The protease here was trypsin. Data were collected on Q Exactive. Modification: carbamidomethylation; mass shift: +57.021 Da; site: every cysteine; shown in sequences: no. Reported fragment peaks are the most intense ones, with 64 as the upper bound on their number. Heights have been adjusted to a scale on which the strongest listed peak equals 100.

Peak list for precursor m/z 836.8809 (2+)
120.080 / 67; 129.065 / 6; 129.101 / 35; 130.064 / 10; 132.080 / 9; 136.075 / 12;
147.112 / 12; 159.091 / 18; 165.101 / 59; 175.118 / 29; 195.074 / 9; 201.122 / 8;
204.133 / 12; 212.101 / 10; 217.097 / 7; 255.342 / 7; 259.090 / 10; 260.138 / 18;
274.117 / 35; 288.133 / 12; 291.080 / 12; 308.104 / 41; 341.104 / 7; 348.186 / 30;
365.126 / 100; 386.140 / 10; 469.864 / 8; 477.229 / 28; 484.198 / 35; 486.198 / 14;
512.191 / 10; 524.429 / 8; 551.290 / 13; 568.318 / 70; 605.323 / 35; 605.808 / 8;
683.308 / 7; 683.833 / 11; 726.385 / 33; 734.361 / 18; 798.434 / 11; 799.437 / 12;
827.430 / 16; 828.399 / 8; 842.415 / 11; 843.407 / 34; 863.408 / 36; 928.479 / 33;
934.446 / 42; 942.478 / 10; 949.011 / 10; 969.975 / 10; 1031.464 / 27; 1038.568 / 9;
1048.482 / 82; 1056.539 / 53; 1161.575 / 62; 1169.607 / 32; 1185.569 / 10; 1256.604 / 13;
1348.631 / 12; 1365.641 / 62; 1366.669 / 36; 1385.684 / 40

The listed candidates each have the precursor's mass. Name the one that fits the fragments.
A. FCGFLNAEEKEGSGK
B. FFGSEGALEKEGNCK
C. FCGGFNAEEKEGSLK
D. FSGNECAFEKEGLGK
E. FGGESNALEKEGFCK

The answer is A. Ion matches (b and y): 14 for A, 1 for B, 4 for C, 2 for D and 1 for E.

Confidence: 99%
Fragment assignments:
* 120.080 = immonium F
* 129.101 = y1-H2O
* 147.112 = y1
* 204.133 = y2
* 259.090 = internal EE
* 308.104 = b2
* 348.186 = y4
* 365.126 = b3
* 477.229 = y5
* 484.198 = a4
* 512.191 = b4
* 605.323 = y6
* 734.361 = y7
* 863.408 = y8
* 934.446 = y9
* 1031.464 = y10-NH3
* 1048.482 = y10
* 1161.575 = y11
* 1348.631 = y13-NH3
* 1365.641 = y13
Probable co-eluting peptide: TWSEIQTTGTPPAQR, 2+, precursor 836.91. Ions: y1 175.118, b2 288.133, y5 568.318, y7 726.385, y8 827.430, y9 928.479, y10 1056.539